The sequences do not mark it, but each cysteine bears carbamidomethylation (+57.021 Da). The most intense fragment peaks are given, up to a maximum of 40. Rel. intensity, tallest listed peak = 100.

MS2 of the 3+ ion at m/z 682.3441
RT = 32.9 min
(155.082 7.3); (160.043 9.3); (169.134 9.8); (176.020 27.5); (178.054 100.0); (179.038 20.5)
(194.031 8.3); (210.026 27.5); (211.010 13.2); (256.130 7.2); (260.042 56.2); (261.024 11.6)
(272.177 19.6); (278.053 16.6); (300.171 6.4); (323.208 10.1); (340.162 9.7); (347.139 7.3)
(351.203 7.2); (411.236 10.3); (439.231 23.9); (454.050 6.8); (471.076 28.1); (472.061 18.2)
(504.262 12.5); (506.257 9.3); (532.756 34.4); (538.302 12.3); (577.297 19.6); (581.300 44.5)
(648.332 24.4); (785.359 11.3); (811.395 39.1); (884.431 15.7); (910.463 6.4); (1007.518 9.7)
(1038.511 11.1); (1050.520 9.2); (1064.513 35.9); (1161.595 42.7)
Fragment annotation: 506.26 = y(5), 577.30 = y(6) +A, 648.33 = y(7) +A, 811.40 = y(8) +Y, 910.46 = y(9) +V, 1007.52 = y(10) +P, 504.26 = y(10)++, 1161.60 = y(12) +PG, 581.30 = y(12)++, 340.16 = b(5), 439.23 = b(6) +V, 538.30 = b(7) +V, 785.36 = b(9) +SC, 884.43 = b(10) +V, 1038.51 = b(12) +PG, 411.24 = a(6), 347.14 = VSC internal, 351.20 = VPGP internal
Top hit: GGGPAVVSCVPGPVYAASSGQK
ID confidence: 0.99
Modifications: only the fixed ones; Molecular formula: C88H141N25O29S; Calculated monoisotopic mass: 2044.0048 Da; Explained intensity: 40%; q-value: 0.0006; Source protein: Lysyl oxidase homolog 3 (LOXL3, P58215); Position in protein: 273-294; Protein's organism: Homo sapiens; Stretches of unproven order: G1-A5, S8-C9, P11-G12, S18-K22

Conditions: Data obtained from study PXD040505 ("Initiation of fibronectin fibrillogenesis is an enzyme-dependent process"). Species sampled: Homo sapiens. The digestion used trypsin. Fragmentation was carried out by HCD.